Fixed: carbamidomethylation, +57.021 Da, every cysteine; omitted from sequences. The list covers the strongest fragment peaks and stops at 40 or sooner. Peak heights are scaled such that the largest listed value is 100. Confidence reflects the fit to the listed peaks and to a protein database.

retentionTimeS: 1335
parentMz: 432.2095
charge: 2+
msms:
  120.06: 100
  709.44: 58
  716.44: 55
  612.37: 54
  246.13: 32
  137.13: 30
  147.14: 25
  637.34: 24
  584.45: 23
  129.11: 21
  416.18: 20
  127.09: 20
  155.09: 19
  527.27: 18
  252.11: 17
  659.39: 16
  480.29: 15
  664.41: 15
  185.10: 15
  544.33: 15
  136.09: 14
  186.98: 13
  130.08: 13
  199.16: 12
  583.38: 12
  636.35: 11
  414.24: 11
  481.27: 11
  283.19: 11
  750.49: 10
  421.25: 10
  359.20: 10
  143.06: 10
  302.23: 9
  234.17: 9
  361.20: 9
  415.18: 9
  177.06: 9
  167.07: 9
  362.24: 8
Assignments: 155.09 is y1 +K(+8) | 359.20 is y3 +GF | 416.18 is y4 +G | 544.33 is y5 +Q | 659.39 is y6 +D | 716.44 is y7 +G | 709.44 is b7 | 137.13 is y1-H2O | 527.27 is y5-NH3 | 177.06 is a2 | 302.23 is y2 or b3-H2O
Peptide candidates: {"FGDQGGFK(+8)": "99%"}
PTMs: a heavy SILAC label on K8; Molecular formula: C33[13C]6H54N8[15N]2O12; Mass error: -2.3 ppm; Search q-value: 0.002; Source protein: Nuclear pore complex protein Nup153 (NUP153, P49790); Measured neutral mass: 862.404 Da; Order taken from the database: G6-F7

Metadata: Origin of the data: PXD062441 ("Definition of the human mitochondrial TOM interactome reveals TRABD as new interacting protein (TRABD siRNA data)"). This one is from Homo sapiens. The sample: strain: HEK293 Flp-In T-REx; material: whole cell lysate; medium: SILAC DMEM high glucose with 10% dialyzed FBS; time: 72 h after siRNA transfection; silac mix: TRABD siRNA versus non-targeting siRNA. The protein sample was treated with trypsin for digestion. Fragment spectra were generated by HCD and measured on Orbitrap Ascend. Low-resolution MS/MS; allow 0.5 m/z on fragment masses.